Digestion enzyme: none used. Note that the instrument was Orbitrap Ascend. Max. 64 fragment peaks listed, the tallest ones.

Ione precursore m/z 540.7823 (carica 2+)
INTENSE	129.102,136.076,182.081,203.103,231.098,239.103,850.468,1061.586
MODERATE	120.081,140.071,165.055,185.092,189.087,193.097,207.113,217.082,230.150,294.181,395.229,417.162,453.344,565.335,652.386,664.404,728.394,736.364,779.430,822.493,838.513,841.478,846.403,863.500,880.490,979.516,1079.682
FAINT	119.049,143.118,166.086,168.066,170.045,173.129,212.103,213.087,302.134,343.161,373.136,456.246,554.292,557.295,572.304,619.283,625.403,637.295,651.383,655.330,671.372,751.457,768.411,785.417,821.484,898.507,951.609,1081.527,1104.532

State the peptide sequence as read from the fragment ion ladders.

From precursor m/z 540.7823 and charge 2+, the neutral mass comes to 1079.550 Da.

y ions: C-terminus first, starting mass water plus a proton (19.018):
y1 166.086: +147.068 = F
y2 294.181: +128.095 = K
y3 395.229: +101.048 = T
y5 565.335: +170.106 = a gap, perhaps A + V, or G + L/I
y6 664.404: +99.069 = V
y7 779.430: +115.026 = D
y8 850.468: +71.038 = A
y9 979.516: +129.048 = E
How far from the last y ion to MH+? 101.04 = T

The b ladder begins at 1.007 (a proton) and is read from the N-terminus:
b2 231.098: +230.091 = a gap, perhaps E + T, or M + V
b3 302.134: +71.036 = A
b4 417.162: +115.028 = D

From these steps alone: TEADV(170.106 Da)TKF.

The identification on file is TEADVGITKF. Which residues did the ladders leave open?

170.106: GI, 170.106 by calculation
The whole peptide comes to 1079.550 Da, against 1079.550 measured.

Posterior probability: 99%
Marked peaks: F immonium at 120.08, y1 at 166.09, a2 at 203.10, b2-H2O at 213.09, b2 at 231.10, y2 at 294.18, b3 at 302.13, int. ADVG at 343.16, y3 at 395.23, b4 at 417.16, y5 at 565.34, y6 at 664.40, y7 at 779.43, y8 at 850.47, y9 at 979.52
Further peaks fit a co-eluting peptide: SENKIVGIGY/2 at m/z 540.29, with y1 at 182.08, b2 at 217.08, y2 at 239.10, b5 at 572.30, b6 at 671.37, b7 at 728.39, b8 at 841.48, y8 at 863.50